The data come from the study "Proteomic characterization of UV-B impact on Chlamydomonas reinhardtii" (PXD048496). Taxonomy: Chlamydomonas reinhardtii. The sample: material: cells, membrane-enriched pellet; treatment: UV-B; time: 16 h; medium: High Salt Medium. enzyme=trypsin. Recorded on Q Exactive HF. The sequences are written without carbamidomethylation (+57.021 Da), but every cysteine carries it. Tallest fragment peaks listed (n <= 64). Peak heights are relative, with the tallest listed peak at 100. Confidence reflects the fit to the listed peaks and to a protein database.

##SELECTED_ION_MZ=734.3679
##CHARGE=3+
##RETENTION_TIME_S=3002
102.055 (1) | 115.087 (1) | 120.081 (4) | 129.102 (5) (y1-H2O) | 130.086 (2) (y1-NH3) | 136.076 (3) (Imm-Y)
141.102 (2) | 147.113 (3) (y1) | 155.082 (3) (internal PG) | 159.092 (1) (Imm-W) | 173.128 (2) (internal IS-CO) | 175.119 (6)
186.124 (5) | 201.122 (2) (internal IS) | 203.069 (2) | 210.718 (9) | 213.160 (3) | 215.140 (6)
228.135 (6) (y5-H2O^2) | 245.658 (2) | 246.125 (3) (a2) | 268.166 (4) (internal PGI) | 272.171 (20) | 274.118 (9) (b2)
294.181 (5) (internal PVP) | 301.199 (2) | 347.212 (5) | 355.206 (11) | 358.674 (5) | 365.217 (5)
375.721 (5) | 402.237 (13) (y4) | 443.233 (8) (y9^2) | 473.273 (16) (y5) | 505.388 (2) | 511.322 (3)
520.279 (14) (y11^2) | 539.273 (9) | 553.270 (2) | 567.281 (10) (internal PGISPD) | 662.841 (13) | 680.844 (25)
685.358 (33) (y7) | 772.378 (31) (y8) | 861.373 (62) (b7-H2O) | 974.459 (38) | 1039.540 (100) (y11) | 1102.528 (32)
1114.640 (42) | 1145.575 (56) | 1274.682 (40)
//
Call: SWVSQQYSPVPGISPDAPASK
Chance of being right: 0.90
Modifications: none | Chemical formula: C99H149N25O32 | Error: +0.8 ppm | Share of listed intensity explained: 49% | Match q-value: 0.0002 | Protein: 3-hydroxyisobutyrate dehydrogenase (CHLRE_14g630859v5, A0A2K3CYQ5) | Position in protein: 302-322 | Observed mass: 2200.082 Da | Residues the ladder does not order: S1-W2, V3-V10, P11-G12, P15-D16, P18-S20